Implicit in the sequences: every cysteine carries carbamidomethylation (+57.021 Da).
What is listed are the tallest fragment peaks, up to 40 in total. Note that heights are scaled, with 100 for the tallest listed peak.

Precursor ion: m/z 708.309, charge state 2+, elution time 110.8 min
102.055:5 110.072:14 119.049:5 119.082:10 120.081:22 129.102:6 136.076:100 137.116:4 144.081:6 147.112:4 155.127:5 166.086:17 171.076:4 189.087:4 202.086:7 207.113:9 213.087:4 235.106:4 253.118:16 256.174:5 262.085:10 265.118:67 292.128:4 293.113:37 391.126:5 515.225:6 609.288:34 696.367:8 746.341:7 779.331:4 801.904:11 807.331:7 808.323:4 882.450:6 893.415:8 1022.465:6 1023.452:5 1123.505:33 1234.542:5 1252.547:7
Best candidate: YETEFHPGTTSF
Confidence in the match: 99%
Not ruled out: none in contention
Matched intensity: 78%
Matched peaks:
102.06: Imm-E
110.07: Imm-H
120.08: Imm-F
136.08: Imm-Y
166.09: y1
171.08: internal TS-H2O
189.09: internal TS
235.11: y2-H2O
253.12: y2
265.12: a2
293.11: b2
515.23: internal TEFH
609.29: y6
746.34: y7
779.33: a6
807.33: b6
893.42: y8
1022.47: y9
1123.51: y10
1234.54: y11-H2O
1252.55: y11

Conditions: organism=Homo sapiens. Sample details: material: FFPE prostate tissue; extract: whole cell protein extract; method: super-SILAC spike-in, SAX fractionation, Q Exactive. The spectra were recorded with HCD fragmentation.